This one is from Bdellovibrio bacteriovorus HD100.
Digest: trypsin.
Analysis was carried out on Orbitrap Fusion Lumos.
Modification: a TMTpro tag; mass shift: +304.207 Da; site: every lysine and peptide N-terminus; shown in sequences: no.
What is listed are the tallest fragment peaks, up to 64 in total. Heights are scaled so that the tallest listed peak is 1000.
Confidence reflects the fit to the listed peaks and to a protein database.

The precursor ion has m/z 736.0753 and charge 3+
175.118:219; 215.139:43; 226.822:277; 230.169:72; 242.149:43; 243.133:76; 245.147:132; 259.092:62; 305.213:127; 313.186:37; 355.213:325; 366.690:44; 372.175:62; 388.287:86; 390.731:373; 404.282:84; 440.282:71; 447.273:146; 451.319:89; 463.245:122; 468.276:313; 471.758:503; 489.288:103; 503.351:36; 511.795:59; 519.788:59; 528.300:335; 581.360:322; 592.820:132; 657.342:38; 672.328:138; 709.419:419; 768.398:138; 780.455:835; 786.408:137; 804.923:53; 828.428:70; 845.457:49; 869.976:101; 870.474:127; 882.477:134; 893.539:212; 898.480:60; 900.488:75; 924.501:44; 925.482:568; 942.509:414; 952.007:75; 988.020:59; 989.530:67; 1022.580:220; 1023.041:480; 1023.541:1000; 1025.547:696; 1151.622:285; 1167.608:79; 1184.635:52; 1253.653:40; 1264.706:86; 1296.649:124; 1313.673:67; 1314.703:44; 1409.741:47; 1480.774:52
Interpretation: YLQALEELPLNEGTRR (0.99)
Mods: only the fixed ones
Mass error: -1.7 ppm
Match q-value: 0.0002
From protein: Chemotaxis protein (tsr, Q6MR38)
Location: 98-113
Protein's organism: Bdellovibrio bacteriovorus
Neutral mass: 2205.204 Da
Residues the ladder does not order: N11-E12, G13-R15
Assigned peaks: [(175.118, "y1"), (489.288, "y4"), (245.147, "y4^2"), (366.690, "y6^2"), (845.457, "y7"), (942.509, "y8"), (471.758, "y8^2"), (528.300, "y9^2"), (1184.635, "y10"), (592.820, "y10^2"), (1313.673, "y11"), (657.342, "y11^2"), (869.976, "y15^2"), (468.276, "b1"), (581.360, "b2"), (709.419, "b3"), (780.455, "b4"), (893.539, "b5"), (1022.580, "b6"), (1151.622, "b7"), (1264.706, "b8"), (828.428, "y7-17"), (924.501, "y8-18"), (925.482, "y8-17"), (463.245, "y8-17^2"), (519.788, "y9-17^2"), (1167.608, "y10-17"), (1296.649, "y11-17"), (1409.741, "y12-17"), (1480.774, "y13-17"), (804.923, "y14-17^2"), (440.282, "a1"), (215.139, "internal LE-28"), (242.149, "internal LQ"), (243.133, "internal LE"), (259.092, "internal EE"), (313.186, "internal LQA"), (372.175, "internal LEE"), (305.213, "intact tag"), (870.474, "y15^2 iso1")]